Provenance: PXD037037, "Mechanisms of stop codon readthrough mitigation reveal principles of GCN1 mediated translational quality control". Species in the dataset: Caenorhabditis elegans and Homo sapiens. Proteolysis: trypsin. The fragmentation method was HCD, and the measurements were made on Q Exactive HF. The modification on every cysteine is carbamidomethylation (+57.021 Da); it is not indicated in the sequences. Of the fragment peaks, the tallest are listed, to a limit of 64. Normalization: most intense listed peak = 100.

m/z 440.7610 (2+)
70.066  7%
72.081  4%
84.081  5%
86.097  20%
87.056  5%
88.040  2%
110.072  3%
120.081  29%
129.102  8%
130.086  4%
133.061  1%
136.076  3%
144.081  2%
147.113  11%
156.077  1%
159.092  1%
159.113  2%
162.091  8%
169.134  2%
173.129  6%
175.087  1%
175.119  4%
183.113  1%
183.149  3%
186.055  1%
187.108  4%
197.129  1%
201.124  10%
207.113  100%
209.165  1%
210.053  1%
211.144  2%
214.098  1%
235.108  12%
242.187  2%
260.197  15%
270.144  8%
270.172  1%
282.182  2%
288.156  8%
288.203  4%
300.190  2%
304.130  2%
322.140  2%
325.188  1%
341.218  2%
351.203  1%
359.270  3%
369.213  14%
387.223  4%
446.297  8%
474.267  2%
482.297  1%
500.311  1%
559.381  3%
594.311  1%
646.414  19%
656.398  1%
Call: SFSISVLK
Probability correct: 99%
Mods: none
Elemental formula: C41H69N9O12
Error: +1.0 ppm
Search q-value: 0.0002
Protein: Ras-associating domain-containing protein (lin-33, Q9TYQ5)
Organism: Caenorhabditis elegans
Measured neutral mass: 879.507 Da
Residues whose order the peaks leave open: S1-F2, S5-V6
Labelled peaks: 72.08: V immonium | 84.08: K-NH3 immonium | 86.10: L/I immonium | 120.08: F immonium | 129.10: y1-H2O | 130.09: y1-NH3 | 147.11: y1 | 159.11: internal-SV-CO | 173.13: internal-SI-CO | 183.11: internal-SI-H2O | 187.11: internal-SV | 201.12: internal-SI | 207.11: a2 | 235.11: b2 | 242.19: y2-H2O | 260.20: y2 | 270.14: internal-SIS-H2O | 282.18: internal-ISV-H2O | 288.16: internal-SIS | 300.19: internal-ISV | 304.13: b3-H2O | 322.14: b3 | 387.22: internal-SISV | 446.30: y4 | 559.38: y5 | 646.41: y6